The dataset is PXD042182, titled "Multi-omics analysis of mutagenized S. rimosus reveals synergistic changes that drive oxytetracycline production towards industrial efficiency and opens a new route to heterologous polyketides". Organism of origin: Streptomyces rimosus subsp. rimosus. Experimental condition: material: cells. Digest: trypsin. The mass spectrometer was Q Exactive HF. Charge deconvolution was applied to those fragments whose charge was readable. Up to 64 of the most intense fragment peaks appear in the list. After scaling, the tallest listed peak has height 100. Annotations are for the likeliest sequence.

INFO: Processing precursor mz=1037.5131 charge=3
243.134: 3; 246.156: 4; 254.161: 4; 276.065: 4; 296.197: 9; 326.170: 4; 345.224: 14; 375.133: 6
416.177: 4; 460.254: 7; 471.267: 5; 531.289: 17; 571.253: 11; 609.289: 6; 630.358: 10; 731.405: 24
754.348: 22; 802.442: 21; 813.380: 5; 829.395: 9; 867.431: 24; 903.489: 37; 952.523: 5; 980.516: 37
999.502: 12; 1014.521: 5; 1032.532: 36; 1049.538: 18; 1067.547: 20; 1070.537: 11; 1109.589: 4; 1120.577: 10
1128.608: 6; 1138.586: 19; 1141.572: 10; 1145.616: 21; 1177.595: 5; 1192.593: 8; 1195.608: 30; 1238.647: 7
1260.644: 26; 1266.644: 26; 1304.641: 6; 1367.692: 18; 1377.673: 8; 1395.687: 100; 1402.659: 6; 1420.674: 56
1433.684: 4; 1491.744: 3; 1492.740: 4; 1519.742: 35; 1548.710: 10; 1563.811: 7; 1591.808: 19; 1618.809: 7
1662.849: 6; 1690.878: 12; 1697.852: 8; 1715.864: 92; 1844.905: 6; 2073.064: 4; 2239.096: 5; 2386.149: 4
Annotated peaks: 243.134 = internal LE; 246.156 = y2; 254.161 = b2; 276.065 = internal C[Carbamidomethyl]D; 296.197 = internal PVV; 326.170 = internal EPV; 345.224 = y3; 375.133 = internal VC[Carbamidomethyl]D; 460.254 = y4; 531.289 = y5; 571.253 = internal PVVC[Carbamidomethyl]D; 630.358 = y6; 731.405 = y7; 754.348 = b7; 802.442 = y8; 867.431 = b8; 903.489 = y9; 952.523 = a9; 980.516 = b9; 1014.521 = y10-H2O; 1032.532 = y10; 1049.538 = b10-H2O; 1067.547 = b10; 1120.577 = b11-H2O; 1138.586 = b11; 1145.616 = y11; 1177.595 = b12-H2O; 1195.608 = b12; 1238.647 = a13; 1260.644 = y12; 1266.644 = b13; 1367.692 = a14; 1377.673 = b14-H2O; 1395.687 = b14; 1402.659 = y13-H2O; 1420.674 = y13; 1492.740 = b15; 1519.742 = y14; 1563.811 = a16; 1591.808 = b16; 1618.809 = y15; 1690.878 = b17; 1697.852 = y16-H2O; 1715.864 = y16; 1844.905 = y17
Top hit: RPEQAGDLLSAGAEPVVC[Carbamidomethyl]DLETATVADVAR (high, 90%)
Modifications: carbamidomethylation on C18
Elemental formula: C130H216N38O48S
Calculated monoisotopic mass: 3109.5350 Da
Mass error: -5.6 ppm
Explained intensity: 88%
Backbone bonds with an ion: 23 of 29
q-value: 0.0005
Source protein: Sugar epimerase YhfK (yhfK, A0ABY3Z3Z5)
Protein positions: 33-62
Species: Streptomyces rimosus